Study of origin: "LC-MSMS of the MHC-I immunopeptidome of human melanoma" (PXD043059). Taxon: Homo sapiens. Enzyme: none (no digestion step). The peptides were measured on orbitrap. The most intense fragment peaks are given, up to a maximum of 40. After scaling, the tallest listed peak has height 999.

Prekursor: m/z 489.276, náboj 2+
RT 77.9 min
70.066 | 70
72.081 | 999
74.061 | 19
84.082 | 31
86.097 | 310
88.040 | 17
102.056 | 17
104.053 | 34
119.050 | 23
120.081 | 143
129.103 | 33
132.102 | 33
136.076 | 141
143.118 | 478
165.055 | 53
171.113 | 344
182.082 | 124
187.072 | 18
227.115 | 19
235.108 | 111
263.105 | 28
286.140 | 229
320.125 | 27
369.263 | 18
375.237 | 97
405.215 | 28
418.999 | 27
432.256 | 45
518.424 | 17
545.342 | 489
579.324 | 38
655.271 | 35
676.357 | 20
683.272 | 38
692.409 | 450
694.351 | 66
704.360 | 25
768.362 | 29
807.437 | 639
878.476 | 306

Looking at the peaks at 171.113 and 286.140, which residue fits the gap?
The observed gap, 115.027, agrees with the residue mass of aspartate (D), 115.027.

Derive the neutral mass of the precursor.
Mass (neutral) 976.537 Da, computed as (m/z − 1.00728) × 2.

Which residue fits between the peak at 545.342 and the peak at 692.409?
With a residue mass of 147.068, phenylalanine (F) matches the gap of 147.067.

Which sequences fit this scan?
VADFGLSRL
Assignment confidence: 0.99

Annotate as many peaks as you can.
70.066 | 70 ?
72.081 | 999 Imm-V
74.061 | 19 ?
84.082 | 31 ?
86.097 | 310 Imm-L/I
88.040 | 17 Imm-D
102.056 | 17 ?
104.053 | 34 ?
119.050 | 23 ?
120.081 | 143 Imm-F
129.103 | 33 ?
132.102 | 33 y1
136.076 | 141 ?
143.118 | 478 a2
165.055 | 53 ?
171.113 | 344 b2
182.082 | 124 ?
187.072 | 18 int(AD)
227.115 | 19 ?
235.108 | 111 int(DF-CO)
263.105 | 28 int(DF)
286.140 | 229 b3
320.125 | 27 int(DFG)
369.263 | 18 ?
375.237 | 97 y3
405.215 | 28 int(FGLS)
418.999 | 27 ?
432.256 | 45 ?
518.424 | 17 ?
545.342 | 489 y5
579.324 | 38 ?
655.271 | 35 ?
676.357 | 20 ?
683.272 | 38 ?
692.409 | 450 y6
694.351 | 66 ?
704.360 | 25 ?
768.362 | 29 ?
807.437 | 639 y7
878.476 | 306 y8